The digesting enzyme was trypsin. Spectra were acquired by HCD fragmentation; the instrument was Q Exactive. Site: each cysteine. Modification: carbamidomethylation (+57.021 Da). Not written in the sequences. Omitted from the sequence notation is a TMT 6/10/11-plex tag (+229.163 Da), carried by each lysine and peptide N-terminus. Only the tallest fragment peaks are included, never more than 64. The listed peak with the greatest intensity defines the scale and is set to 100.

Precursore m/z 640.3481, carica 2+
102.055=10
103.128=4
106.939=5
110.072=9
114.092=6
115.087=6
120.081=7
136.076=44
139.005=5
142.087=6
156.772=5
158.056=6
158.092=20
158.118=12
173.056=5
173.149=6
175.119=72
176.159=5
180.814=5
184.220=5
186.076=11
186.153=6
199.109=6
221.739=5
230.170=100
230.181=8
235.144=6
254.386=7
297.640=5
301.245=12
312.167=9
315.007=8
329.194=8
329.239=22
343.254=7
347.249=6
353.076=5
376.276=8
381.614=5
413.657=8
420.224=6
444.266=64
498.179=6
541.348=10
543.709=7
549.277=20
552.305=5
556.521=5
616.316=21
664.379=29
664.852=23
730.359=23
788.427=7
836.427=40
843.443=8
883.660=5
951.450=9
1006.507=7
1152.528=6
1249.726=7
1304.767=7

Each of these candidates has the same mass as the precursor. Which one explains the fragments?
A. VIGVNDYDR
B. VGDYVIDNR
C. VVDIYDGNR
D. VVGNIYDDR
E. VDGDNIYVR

E = VDGDNIYVR.

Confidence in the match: almost certain, 99%
Labelled peaks: 230.170: tag ion, 175.119: y1, 444.266: b2, 136.076: Y immonium, 836.427: y7, 664.379: y5, 730.359: b5, 329.239: b1, 616.316: b4, 158.092: y1-NH3, 301.245: a1, 951.450: y8, 843.443: b6, 1006.507: b7, 420.224: y3-NH3, 173.056: int. DG